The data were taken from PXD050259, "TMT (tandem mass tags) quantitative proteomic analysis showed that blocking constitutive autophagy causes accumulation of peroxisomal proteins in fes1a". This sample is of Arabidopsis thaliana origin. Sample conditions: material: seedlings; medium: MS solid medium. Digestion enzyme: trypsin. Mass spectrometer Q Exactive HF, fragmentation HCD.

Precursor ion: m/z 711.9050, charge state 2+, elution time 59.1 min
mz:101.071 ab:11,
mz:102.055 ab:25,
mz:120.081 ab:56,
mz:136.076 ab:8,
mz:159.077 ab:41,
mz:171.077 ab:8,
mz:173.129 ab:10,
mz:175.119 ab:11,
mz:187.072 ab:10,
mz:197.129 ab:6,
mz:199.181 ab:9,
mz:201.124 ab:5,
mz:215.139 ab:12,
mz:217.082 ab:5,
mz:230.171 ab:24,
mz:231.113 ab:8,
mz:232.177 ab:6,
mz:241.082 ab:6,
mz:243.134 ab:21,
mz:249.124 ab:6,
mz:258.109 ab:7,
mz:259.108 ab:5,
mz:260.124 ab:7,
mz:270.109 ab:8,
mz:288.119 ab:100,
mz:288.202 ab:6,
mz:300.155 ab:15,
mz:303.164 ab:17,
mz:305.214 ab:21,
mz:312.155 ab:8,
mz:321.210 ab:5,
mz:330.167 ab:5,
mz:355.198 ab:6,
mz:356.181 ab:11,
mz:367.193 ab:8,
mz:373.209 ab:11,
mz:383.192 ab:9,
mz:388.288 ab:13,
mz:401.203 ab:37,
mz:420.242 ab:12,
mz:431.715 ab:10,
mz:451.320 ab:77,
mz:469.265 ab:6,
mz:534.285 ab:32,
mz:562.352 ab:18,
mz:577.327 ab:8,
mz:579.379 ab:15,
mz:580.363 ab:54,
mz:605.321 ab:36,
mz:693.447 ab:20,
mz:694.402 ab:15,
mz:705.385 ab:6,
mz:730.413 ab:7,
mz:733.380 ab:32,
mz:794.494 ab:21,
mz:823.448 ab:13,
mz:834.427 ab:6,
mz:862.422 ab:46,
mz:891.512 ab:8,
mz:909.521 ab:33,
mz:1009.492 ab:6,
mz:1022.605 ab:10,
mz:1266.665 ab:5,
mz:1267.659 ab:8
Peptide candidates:
* TGELIDTIEK(tmtpro), probability 99%
Mods: a TMTpro tag on K10
Chemical formula: C56[13C]7H108N12[15N]2O22
Monoisotopic mass: 1421.7938 Da
Precursor mass error: +1.1 ppm
Residues the ladder does not order: T1-G2
Assigned peaks: 288.119 [b3] | 451.320 [y1] | 580.363 [y2] | 159.077 [b2] | 401.203 [b4] | 909.521 [y5] | 102.055 [imm(E)] | 794.494 [y4] | 305.214 [cleaved tag] | 243.134 [int EL] | 693.447 [y3] | 562.352 [y2-18] | 300.155 [int GEL] | 215.139 [int TI] | 373.209 [a4] | 187.072 [int GE] | 1022.605 [y6] | 383.192 [b4-18] | 270.109 [b3-18] | 312.155 [int IDT-18] | 891.512 [y5-18] | 260.124 [a3] | 197.129 [int TI-18] | 217.082 [int DT] | 330.167 [int IDT]